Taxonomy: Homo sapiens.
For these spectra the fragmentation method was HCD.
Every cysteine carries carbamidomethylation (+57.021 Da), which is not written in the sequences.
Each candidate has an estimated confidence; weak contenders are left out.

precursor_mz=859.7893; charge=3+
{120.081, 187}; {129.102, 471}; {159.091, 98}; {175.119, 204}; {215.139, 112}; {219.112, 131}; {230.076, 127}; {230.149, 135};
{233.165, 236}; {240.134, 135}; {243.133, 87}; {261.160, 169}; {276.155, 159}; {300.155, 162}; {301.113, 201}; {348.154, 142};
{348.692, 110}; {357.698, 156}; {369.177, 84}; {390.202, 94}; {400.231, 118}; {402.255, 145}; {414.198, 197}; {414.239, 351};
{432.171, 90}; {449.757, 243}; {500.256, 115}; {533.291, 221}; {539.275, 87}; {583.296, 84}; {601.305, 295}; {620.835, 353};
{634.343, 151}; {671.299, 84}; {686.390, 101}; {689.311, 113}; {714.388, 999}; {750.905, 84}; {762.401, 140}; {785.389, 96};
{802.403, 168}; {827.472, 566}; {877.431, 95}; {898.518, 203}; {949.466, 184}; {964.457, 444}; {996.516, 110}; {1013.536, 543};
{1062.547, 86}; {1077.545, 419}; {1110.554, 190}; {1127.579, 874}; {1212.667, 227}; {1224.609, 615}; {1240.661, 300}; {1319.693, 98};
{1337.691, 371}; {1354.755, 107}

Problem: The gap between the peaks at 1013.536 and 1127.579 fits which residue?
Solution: The peaks are 114.043 apart, matching asparagine (N) with residue mass 114.043.

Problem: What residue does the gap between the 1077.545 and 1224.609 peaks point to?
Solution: A gap of 147.064 fits phenylalanine (F), residue mass 147.068.

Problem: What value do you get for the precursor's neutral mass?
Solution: First m/z − 1.00728, then × 3: 2576.346 Da.

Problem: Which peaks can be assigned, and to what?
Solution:
m/z 276.155: y2 +KE
m/z 533.291: y4 +KE
m/z 634.343: y5 +T
m/z 762.401: y6 +Q
m/z 877.431: y7 +D
m/z 964.457: y8 +S
m/z 1077.545: y9 +L
m/z 539.275: y9^2+
m/z 1224.609: y10 +F
m/z 1337.691: y11 +I
m/z 500.256: b4
m/z 601.305: b5 +T
m/z 714.388: b6 +I
m/z 357.698: b6^2+
m/z 827.472: b7 +I
m/z 414.239: b7^2+
m/z 449.757: b8^2+ +A
m/z 1013.536: b9 +D
m/z 1127.579: b10 +N
m/z 1240.661: b11 +I
m/z 620.835: b11^2+
m/z 750.905: b13^2+ +IF
m/z 1319.693: y11-H2O
m/z 583.296: b5-H2O
m/z 348.692: b6-H2O^2+
m/z 996.516: b9-NH3
m/z 1110.554: b10-NH3
m/z 686.390: a6
m/z 1212.667: a11
m/z 215.139: int TI
m/z 230.076: int DN
m/z 230.149: int TK
m/z 233.165: int IF-CO
m/z 261.160: int IF
m/z 300.155: int IAD
m/z 301.113: int ADN
m/z 414.198: int IADN
m/z 432.171: int SDQT
m/z 120.081: Imm-F

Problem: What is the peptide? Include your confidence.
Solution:
  [+43.0058]-RQATTIIADNIIFLSDQTKEKE - almost certain, 99%

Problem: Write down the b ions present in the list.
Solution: b4, b5, b6, b7, b8, b9, b10, b11 and b13.

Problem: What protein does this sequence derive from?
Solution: Single-stranded DNA-binding protein, mitochondrial (SSBP1, Q04837), residues 127 to 148.

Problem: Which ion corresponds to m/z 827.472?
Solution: m/z 827.472, ion b7, the first 7 residues (RQATTII), charge 1+.